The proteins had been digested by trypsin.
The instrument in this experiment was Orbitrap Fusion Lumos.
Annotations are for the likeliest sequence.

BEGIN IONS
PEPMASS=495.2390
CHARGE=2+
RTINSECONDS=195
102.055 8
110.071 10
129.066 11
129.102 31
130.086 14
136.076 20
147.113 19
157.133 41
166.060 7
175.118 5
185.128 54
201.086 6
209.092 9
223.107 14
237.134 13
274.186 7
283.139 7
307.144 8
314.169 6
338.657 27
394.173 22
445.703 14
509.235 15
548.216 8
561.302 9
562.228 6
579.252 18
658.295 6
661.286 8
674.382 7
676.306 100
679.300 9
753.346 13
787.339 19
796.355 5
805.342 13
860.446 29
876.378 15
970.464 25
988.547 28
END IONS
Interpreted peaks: 147.113 [y1], 307.144 [y2], 394.173 [y3], 579.252 [y5], 676.306 [y6], 338.657 [y6 2+], 805.342 [y7], 876.378 [y8], 185.128 [b2], 314.169 [b3], 129.102 [y1-H2O], 130.086 [y1-NH3], 562.228 [y5-NH3], 658.295 [y6-H2O], 787.339 [y7-H2O], 157.133 [a2], 201.086 [internal AE], 283.139 [internal PGQ], 102.055 [imm E]
First choice: LAEPGQSC[Carbamidomethyl]K
Confidence: confident
Modifications: carbamidomethylation on C8
Elemental formula: C40H68N12O15S
Error: -1.3 ppm
Explained intensity: 61%
Bond coverage: 7 of 8
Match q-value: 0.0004
Order not shown by the fragments: G5-Q6